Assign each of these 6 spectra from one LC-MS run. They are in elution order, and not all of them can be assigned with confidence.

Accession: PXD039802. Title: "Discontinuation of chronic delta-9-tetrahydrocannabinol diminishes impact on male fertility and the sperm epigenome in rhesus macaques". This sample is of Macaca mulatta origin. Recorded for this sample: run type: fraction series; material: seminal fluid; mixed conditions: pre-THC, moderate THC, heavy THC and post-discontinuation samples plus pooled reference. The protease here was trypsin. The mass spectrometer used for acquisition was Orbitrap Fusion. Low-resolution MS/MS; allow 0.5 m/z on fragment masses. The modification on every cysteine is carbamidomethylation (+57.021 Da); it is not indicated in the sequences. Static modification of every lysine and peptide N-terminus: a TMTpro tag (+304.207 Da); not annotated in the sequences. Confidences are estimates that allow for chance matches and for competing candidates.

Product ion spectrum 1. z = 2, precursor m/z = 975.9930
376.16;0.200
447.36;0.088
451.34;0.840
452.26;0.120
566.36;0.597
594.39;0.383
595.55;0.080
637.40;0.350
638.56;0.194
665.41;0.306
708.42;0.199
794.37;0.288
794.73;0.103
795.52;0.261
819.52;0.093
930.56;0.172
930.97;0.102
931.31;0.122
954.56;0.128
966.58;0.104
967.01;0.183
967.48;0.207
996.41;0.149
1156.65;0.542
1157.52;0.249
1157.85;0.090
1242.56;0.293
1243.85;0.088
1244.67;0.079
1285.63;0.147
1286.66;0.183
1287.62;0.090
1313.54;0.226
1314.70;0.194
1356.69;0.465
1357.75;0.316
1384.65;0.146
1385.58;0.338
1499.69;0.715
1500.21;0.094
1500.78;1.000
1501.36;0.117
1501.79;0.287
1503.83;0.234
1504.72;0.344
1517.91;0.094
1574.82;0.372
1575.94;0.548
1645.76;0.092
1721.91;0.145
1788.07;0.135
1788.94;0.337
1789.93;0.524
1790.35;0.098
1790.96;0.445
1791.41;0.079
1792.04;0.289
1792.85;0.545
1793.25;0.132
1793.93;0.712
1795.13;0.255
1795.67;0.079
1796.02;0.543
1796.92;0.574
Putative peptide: no confident match

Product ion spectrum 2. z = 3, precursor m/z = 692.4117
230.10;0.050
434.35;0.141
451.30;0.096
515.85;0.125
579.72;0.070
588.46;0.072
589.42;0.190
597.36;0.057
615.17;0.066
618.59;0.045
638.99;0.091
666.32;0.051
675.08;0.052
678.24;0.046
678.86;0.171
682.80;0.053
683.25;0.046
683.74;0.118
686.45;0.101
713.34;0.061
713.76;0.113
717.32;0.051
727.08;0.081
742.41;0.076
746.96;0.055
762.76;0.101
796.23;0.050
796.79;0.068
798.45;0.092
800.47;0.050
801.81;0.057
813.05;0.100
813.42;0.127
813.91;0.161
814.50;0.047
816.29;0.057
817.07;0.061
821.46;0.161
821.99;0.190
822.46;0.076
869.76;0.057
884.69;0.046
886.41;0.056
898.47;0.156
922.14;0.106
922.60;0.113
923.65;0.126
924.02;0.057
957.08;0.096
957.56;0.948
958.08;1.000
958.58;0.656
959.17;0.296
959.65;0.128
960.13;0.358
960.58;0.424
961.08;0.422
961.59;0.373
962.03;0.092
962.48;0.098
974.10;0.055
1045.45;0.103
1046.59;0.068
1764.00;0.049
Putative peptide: EYAMVFFKK
Chance of being right: 85%
Labelled peaks:
* 434.35 = b_1
* 451.30 = y_1
* 515.85 = y_3++
* 589.42 = y_4++
* 597.36 = b_2
* 638.99 = y_5++
* 686.45 = prec-H2O+++
* 813.42 = b_8++
* 821.46 = y_8++
* 898.47 = b_5
* 1045.45 = b_6
* 1046.59 = b_6 13C

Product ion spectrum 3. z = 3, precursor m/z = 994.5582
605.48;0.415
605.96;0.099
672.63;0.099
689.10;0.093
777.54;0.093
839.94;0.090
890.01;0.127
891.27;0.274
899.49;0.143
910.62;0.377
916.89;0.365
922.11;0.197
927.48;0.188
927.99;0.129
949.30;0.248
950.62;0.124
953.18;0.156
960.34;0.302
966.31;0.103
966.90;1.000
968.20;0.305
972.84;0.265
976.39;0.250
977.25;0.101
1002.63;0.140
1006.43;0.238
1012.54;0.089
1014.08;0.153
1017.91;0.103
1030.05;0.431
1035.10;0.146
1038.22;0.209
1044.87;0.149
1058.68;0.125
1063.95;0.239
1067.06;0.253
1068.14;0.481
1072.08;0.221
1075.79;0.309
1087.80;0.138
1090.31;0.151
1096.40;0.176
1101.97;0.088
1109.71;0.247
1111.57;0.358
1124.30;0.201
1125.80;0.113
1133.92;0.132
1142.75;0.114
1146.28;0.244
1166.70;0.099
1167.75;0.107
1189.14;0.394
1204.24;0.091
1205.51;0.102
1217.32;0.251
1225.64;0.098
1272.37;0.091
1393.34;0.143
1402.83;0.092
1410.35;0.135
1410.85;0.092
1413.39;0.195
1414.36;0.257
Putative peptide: ASQGISTYLNWYQQKPGK
Chance of being right: 35%
Labelled peaks:
* 605.48 = y_3
* 1111.57 = y_13++
* 1167.75 = y_14++
* 1189.14 = b_15++
* 1225.64 = b_9

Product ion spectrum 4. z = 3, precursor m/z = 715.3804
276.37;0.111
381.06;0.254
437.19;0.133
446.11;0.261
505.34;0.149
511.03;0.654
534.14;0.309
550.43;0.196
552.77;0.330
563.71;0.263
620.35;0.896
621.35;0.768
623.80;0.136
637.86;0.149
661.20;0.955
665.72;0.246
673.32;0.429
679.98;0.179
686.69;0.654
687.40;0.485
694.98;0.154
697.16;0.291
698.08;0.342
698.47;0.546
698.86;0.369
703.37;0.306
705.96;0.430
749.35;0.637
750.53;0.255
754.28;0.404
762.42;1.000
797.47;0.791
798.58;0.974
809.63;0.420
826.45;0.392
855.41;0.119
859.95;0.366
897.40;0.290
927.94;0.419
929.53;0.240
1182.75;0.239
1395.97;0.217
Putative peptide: none found

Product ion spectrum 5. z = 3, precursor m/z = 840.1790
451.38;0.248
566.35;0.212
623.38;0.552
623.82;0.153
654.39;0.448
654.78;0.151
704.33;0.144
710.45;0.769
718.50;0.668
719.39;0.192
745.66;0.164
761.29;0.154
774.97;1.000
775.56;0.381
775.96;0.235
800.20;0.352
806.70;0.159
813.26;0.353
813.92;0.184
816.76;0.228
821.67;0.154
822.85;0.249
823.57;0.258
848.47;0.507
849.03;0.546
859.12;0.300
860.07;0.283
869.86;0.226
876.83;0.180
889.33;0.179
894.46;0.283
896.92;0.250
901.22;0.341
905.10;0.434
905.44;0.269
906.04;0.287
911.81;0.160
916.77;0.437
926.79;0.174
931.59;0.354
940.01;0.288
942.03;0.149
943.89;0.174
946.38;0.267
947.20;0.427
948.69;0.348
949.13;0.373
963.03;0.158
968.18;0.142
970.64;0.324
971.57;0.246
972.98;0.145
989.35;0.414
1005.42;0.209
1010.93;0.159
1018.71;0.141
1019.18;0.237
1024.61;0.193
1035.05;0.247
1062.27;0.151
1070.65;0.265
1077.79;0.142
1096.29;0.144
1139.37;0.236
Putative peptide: KVAETAVQLFISGDK
Chance of being right: 90%
Labelled peaks:
* 451.38 = y_1
* 566.35 = y_2
* 623.38 = y_3
* 654.39 = b_7++
* 710.45 = y_4
* 718.50 = b_8++
* 774.97 = b_9++
* 806.70 = y_12++
* 823.57 = y_5
* 848.47 = b_10++
* 905.10 = b_11++
* 948.69 = b_12++
* 970.64 = y_6
* 971.57 = y_6 13C
* 1018.71 = b_4-H2O

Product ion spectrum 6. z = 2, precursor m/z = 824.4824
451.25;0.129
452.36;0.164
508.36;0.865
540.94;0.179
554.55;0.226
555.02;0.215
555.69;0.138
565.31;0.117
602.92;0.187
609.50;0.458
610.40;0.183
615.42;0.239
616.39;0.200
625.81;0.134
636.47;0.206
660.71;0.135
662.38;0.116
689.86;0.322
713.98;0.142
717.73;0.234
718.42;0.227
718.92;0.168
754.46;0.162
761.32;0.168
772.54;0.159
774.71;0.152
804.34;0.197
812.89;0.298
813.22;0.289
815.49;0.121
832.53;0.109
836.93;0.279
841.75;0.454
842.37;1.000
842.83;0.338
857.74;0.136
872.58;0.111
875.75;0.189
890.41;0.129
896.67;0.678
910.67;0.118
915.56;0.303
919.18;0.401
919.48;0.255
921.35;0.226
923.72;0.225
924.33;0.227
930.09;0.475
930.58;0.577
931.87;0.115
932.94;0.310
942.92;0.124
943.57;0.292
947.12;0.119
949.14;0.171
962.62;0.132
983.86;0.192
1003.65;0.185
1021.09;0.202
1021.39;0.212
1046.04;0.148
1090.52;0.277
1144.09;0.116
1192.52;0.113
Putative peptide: unidentified